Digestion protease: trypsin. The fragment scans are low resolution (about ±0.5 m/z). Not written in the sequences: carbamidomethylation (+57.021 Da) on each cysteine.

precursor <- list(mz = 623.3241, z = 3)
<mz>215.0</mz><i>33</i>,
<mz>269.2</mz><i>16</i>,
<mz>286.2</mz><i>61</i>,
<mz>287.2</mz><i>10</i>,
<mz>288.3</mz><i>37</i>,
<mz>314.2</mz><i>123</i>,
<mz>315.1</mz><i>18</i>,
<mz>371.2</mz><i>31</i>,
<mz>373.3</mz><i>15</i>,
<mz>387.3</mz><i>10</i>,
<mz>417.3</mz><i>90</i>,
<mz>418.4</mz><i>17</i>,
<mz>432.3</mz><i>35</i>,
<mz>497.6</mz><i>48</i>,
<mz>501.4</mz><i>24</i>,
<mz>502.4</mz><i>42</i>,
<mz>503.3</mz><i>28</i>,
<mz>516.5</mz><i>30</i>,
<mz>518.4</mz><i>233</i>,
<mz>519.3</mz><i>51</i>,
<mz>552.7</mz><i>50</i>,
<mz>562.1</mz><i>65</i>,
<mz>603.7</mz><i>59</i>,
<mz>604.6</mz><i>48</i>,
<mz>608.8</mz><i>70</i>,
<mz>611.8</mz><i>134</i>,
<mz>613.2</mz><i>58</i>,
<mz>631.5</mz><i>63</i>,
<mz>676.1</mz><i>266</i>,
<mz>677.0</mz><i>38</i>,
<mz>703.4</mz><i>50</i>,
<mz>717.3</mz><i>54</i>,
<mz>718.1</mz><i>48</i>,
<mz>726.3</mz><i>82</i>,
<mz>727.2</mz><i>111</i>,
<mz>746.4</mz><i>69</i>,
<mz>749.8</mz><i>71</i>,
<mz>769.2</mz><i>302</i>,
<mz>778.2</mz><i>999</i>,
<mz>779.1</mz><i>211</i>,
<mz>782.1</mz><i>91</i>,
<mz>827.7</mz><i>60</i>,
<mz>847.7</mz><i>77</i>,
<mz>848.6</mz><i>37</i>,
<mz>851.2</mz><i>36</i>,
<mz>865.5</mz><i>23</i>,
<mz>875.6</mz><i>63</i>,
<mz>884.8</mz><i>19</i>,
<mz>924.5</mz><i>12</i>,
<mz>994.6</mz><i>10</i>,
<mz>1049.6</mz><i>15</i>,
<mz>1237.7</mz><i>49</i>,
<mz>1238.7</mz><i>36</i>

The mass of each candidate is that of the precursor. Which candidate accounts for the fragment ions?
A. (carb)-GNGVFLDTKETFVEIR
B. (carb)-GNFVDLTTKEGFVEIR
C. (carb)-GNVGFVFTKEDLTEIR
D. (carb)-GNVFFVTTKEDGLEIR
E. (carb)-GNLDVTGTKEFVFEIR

The answer is C.

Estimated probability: 0.85
Peak assignments: 288.3 -> y2 | 417.3 -> y3 | 631.5 -> y5 | 502.4 -> y8++ | 749.8 -> y12++ | 778.2 -> y13++ | 827.7 -> y14++ | 215.0 -> b2 | 314.2 -> b3 | 371.2 -> b4 | 865.5 -> b8 | 497.6 -> b9++ | 562.1 -> b10++ | 1237.7 -> b11 | 726.3 -> b13++ | 847.7 -> b15++ | 769.2 -> y13-H2O++ | 782.1 -> b14-H2O++ | 286.2 -> a3 | 518.4 -> y4 or b5 | 676.1 -> b12++ or y11++ | 418.4 -> y3 iso1 | 1238.7 -> b11 iso1